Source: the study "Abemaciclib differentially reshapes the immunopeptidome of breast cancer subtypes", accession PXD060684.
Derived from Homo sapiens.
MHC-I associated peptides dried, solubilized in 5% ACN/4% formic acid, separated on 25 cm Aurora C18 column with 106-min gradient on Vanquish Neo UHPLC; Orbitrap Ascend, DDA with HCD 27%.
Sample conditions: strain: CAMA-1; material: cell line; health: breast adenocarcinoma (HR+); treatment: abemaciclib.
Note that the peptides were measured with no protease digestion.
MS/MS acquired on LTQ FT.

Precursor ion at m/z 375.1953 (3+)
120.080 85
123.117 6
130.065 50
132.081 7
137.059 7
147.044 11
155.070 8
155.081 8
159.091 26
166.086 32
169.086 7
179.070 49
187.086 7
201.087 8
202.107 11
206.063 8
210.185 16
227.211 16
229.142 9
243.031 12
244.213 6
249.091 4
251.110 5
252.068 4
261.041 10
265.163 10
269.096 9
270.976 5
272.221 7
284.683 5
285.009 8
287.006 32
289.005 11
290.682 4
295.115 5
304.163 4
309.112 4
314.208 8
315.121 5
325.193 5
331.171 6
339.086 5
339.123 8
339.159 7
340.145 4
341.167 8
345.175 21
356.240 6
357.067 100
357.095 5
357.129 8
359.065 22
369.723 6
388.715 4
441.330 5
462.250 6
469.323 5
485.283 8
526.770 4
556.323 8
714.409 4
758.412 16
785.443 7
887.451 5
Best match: AEARKIWCF, almost certain, 99%
Mods: none
Precursor mass error: -0.3 ppm
Protein match: Elongation factor 2 (EEF2, P13639)
Location: 644-652
Organism: Homo sapiens
Measured neutral mass: 1122.564 Da
Order not fixed by the main ion series: A3-K5, I6-W7
Peak annotations: Imm-F 120.080 | Imm-W 159.091 | y1 166.086 | b2 201.087 | y2 269.096 | internal-ARK 356.240 | y7++ 462.250 | internal-ARKI 469.323 | internal-EARK 485.283 | y8++ 526.770 | b5 556.323